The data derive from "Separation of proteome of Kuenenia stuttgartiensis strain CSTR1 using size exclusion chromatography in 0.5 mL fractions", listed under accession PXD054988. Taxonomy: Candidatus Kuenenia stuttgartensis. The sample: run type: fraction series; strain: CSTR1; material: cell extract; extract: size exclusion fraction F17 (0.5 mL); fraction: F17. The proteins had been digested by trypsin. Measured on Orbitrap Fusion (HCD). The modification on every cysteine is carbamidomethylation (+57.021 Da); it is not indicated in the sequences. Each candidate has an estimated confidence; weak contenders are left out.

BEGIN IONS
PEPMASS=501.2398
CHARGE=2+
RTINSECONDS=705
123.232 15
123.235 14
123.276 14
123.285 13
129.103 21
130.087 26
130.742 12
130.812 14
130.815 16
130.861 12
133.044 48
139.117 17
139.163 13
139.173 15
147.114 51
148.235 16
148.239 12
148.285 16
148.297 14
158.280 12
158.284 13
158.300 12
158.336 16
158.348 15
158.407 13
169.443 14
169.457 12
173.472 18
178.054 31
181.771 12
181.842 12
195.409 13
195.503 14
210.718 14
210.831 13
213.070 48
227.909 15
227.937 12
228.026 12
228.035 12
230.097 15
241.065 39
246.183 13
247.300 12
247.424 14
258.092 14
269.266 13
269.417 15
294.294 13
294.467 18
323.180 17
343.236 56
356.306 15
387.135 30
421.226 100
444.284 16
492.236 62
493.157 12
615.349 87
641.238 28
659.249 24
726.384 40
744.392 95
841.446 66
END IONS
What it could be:
- CPEGNTPVK (99%)
Mods: only the fixed ones
Calculated mass: 1000.4648 Da
Error: +0.3 ppm
Matched intensity: 53%
Bond coverage: 7 of 8
Protein match: Energy-dependent translational throttle protein EttA (oleB, Q1Q5R4)
Protein positions: 158-166
Species: Kuenenia stuttgartiensis
Residues the ladder does not order: G4-N5
Fragment annotation: y1-H2O = 129.103; y1-NH3 = 130.087; a1 = 133.044; y1 = 147.114; a2 = 230.097; y2 = 246.183; b2 = 258.092; y3 = 343.236; b3 = 387.135; y8++ = 421.226; y4 = 444.284; parent-H2O++ = 492.236; y6 = 615.349; b6-H2O = 641.238; b6 = 659.249; y7-H2O = 726.384; y7 = 744.392; y8 = 841.446